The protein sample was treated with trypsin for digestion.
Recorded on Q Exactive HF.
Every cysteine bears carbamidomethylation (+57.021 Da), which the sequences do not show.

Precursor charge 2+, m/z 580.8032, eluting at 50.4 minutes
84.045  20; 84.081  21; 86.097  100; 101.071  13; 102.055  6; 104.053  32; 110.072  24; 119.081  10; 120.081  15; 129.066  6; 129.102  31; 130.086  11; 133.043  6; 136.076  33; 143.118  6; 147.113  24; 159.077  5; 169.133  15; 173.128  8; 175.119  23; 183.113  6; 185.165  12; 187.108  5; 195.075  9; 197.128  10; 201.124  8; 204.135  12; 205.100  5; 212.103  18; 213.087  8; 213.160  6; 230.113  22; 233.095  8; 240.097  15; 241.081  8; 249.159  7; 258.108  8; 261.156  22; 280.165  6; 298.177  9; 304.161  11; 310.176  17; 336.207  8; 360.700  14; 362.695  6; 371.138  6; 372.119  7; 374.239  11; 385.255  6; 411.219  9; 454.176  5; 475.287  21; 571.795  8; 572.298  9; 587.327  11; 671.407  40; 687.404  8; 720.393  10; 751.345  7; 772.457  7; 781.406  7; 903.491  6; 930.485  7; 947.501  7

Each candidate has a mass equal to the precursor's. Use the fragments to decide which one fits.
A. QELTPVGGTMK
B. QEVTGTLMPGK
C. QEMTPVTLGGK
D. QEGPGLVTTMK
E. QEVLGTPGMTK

Answer: C
The number of matched b and y ions is 3 for A, 4 for B, 10 for C, 3 for D and 3 for E.

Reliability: 0.99
Fragment annotation:
* 86.10 = imm(L/I)
* 671.41 = y7
* 104.05 = imm(M)
* 129.10 = y1-H2O
* 147.11 = y1
* 230.11 = a2
* 261.16 = y3
* 84.08 = imm(K-NH3)
* 475.29 = y5
* 84.05 = imm(E-H2O)
* 169.13 = internal PV-CO
* 240.10 = b2-H2O
* 101.07 = a1
* 204.14 = y2
* 130.09 = y1-NH3
* 374.24 = y4
* 197.13 = internal PV
* 298.18 = internal TPV
* 572.30 = precursor-H2O^2 isotope
* 336.21 = y7^2
* 258.11 = b2
* 201.12 = internal VT
* 233.10 = internal MT
* 571.80 = precursor-H2O^2
* 173.13 = internal VT-CO
* 241.08 = b2-NH3
* 372.12 = b3-NH3
* 772.46 = y8
* 183.11 = internal VT-H2O
* 280.17 = internal TPV-H2O
* 102.06 = imm(E)
* 371.14 = b3-H2O
* 903.49 = y9
* 205.10 = internal MT-CO
* 187.11 = y2-NH3